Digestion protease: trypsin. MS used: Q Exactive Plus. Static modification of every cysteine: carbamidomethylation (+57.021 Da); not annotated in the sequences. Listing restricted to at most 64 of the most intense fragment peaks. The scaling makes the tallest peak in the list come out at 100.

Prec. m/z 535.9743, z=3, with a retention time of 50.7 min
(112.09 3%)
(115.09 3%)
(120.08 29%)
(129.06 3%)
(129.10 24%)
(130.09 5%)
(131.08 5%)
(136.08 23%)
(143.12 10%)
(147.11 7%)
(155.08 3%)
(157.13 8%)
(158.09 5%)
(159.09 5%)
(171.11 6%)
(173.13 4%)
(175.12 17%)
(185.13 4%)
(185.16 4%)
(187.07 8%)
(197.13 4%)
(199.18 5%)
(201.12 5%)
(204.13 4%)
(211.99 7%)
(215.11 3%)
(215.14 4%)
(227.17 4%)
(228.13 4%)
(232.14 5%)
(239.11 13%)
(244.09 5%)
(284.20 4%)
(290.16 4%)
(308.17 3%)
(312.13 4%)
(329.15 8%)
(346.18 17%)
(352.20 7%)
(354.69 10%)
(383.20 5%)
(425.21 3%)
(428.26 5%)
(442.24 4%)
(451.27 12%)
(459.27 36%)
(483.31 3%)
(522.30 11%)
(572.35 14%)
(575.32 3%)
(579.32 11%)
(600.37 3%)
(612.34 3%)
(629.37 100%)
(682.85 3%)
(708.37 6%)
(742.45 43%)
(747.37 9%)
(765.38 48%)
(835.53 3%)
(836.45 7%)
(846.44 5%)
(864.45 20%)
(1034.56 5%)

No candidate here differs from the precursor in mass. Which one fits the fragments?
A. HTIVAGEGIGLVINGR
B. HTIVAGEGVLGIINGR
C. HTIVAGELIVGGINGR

Pick B, HTIVAGEGVLGIINGR.

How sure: 99%
Annotated peaks:
629.37  y6+
765.38  b8+
742.45  y7+
459.27  y4+
864.45  b9+
175.12  y1+
346.18  y3+
572.35  y5+
239.11  b2+
451.27  b4+
522.30  b5+
579.32  b6+
143.12  internal-VA-CO
354.69  b7++
747.37  b8-H2O+
187.07  internal-GE
329.15  y3-NH3+
352.20  b3+
171.11  internal-VA
708.37  b7+
383.20  b8++
199.18  internal-II-CO
232.14  y2+
244.09  internal-GEG
1034.56  b11+
158.09  y1-NH3+
846.44  b9-H2O+
284.20  internal-IVA
228.13  internal-IN
227.17  internal-II
215.14  internal-TI
442.24  y4-NH3+
197.13  internal-TI-H2O
612.34  y6-NH3+
129.06  internal-AG
112.09  immonium R-NH3
215.11  y2-NH3+